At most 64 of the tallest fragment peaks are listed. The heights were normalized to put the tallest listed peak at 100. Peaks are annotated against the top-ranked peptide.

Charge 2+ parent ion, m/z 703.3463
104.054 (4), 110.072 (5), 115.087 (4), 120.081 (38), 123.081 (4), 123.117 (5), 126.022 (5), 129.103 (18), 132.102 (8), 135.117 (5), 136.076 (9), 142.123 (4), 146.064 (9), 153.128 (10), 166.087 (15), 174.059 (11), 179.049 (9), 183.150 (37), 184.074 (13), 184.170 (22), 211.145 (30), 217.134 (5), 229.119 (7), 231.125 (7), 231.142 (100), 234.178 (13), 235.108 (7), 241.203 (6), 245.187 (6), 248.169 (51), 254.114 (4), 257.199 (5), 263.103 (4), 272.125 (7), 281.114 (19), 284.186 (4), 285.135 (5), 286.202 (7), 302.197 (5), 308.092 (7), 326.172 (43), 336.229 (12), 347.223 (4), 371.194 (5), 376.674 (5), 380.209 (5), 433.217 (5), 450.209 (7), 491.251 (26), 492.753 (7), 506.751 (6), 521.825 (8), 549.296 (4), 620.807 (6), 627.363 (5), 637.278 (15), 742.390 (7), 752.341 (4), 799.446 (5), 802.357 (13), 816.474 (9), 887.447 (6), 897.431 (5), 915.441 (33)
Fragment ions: 166.087: y1 +F; 281.114: y2 +D; 491.251: y4 +PL; 174.059: b1 +(+42.01)-M; 802.357: b6; 915.441: b7 +L; 506.751: b8^2 +P; 620.807: b10^2 +LD; 263.103: y2-18; 637.278: b5-18; 897.431: b7-18; 146.064: a1; 887.447: a7; 326.172: int(PLD); 104.054: imm M; 110.072: imm H; 120.081: imm F
Best match: (+42.01)-MDTKHFLPLDF, almost certain, 99%
Modifications: acetylation on the N-terminus
Molecular formula: C66H96N14O18S
Calculated mass: 1404.6748 Da
Mass error: +2.3 ppm
Bonds covered: 6 of 10
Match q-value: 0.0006
Organism: Mus musculus
Order taken from the database: D2-F6

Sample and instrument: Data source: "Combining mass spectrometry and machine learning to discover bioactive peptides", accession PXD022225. This sample is of Mus musculus origin. Peptidome map of seven metabolically active mouse tissues (liver, muscle, ileum, brain, pancreas, epididymal and subcutaneous fat) from four diabetes-research mouse groups: leptin receptor-deficient db/db versus db/+ on C57BL/KS, and C57BL/6J on low-fat versus high-fat diet, with 12 animals per group. The data were used to train a machine learning model that ranks candidate bioactive peptides, some of which were then tested for function. No digest: the peptides were measured without adding a protease. Fragmentation technique: HCD.